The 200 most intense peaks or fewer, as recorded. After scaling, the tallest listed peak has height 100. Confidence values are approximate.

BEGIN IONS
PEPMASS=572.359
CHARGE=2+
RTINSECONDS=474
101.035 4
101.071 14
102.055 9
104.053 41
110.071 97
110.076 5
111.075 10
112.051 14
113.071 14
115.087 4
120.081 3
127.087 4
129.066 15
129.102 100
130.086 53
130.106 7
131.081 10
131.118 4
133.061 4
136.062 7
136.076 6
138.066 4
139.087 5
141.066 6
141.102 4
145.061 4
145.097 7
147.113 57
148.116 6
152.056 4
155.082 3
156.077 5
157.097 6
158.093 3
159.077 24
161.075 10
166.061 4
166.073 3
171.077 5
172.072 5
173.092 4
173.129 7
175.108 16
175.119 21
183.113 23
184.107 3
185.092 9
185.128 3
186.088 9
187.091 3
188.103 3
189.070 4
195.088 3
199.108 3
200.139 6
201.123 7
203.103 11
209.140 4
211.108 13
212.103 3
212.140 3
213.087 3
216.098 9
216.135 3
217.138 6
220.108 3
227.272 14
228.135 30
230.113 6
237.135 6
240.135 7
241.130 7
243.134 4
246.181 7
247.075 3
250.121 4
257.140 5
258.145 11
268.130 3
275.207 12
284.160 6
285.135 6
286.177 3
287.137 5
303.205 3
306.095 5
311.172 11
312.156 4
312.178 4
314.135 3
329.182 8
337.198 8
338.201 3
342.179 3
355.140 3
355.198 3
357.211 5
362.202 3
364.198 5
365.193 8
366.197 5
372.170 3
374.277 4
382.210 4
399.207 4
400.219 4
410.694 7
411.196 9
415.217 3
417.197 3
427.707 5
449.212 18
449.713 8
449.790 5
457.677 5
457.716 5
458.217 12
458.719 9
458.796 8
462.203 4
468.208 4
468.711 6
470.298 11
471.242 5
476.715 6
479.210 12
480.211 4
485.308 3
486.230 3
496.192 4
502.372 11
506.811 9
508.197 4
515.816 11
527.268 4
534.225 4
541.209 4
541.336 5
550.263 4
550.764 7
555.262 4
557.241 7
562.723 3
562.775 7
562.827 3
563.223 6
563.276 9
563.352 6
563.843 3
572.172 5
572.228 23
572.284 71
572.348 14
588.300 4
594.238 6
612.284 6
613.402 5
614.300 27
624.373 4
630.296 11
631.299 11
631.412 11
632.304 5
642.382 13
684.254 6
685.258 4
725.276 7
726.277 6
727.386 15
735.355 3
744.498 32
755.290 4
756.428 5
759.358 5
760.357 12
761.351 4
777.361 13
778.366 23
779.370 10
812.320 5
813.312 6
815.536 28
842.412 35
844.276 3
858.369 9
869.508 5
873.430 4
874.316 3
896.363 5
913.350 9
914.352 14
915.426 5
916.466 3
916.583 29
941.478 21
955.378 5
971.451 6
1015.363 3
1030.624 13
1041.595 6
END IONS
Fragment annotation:
m/z 129.102: y1-H2O
m/z 147.113: y1
m/z 130.086: y1-NH3
m/z 744.498: y6
m/z 228.135: b2
m/z 916.583: y8
m/z 815.536: y7
m/z 1030.624: y9
m/z 211.108: b2-NH3
m/z 275.207: y2
m/z 631.412: y5
m/z 502.372: y4
m/z 470.298: internal LEKV
m/z 515.816: y9²⁺
m/z 311.172: b3-H2O
m/z 506.811: y9-H2O²⁺
m/z 102.055: imm. E
m/z 458.796: y8²⁺
m/z 329.182: b3
m/z 130.106: y1-H2O 13C
m/z 200.139: a2
m/z 148.116: y1 13C
m/z 563.352: precursor-H2O²⁺
m/z 287.137: internal NTA
m/z 869.508: b8
m/z 357.211: internal EKV
m/z 449.790: y8-H2O²⁺
m/z 613.402: y5-H2O
m/z 312.178: b3-H2O 13C
m/z 374.277: y3
m/z 382.210: b4-H2O
m/z 400.219: b4
m/z 312.156: b3-NH3
m/z 415.217: internal TALE
m/z 286.177: internal TAL
m/z 485.308: internal EKVK
m/z 563.843: precursor-NH3²⁺
Call: LNTALEKVKK 99%
Modifications: none
Calculated monoisotopic mass: 1142.7023 Da
Intensity explained: 29%
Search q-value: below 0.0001
Precursor neutral mass: 1142.703 Da

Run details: Protease: trypsin. The experiment used HCD for fragmentation.